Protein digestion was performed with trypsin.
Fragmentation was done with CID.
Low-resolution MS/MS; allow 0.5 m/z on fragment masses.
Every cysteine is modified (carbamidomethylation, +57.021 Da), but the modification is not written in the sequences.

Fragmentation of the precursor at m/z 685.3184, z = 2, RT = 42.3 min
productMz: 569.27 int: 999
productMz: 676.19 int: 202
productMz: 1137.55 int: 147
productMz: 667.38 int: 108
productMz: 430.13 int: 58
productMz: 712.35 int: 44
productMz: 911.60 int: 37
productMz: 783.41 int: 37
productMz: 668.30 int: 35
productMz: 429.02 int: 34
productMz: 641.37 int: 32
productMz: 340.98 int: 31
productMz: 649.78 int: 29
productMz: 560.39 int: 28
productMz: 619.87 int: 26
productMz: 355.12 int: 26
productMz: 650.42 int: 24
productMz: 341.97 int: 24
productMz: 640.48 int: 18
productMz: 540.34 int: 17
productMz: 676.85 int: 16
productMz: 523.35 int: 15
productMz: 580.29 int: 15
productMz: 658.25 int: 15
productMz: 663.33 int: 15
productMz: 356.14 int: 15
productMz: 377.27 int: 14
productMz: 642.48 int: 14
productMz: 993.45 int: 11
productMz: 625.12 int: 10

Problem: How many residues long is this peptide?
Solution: Peptide length = 12 residues.

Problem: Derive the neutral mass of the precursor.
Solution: 1368.622 Da, obtained as 2 × (m/z − 1.00728).

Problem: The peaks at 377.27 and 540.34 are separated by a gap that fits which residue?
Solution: Here the gap is 163.07, a match for tyrosine (Y) with its residue mass of 163.06.

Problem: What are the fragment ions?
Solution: {"377.27": "y3", "540.34": "y4", "641.37": "y5", "783.41": "y7", "911.60": "y8", "1137.55": "y10", "619.87": "y11++", "993.45": "b9", "560.39": "y10-H2O++", "569.27": "b5-H2O or y10++", "676.19": "precursor-H2O++", "642.48": "y5 13C"}

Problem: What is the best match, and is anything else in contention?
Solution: MTPEQAATYTEK
Estimated confidence: very strong

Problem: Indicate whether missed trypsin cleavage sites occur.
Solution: None present.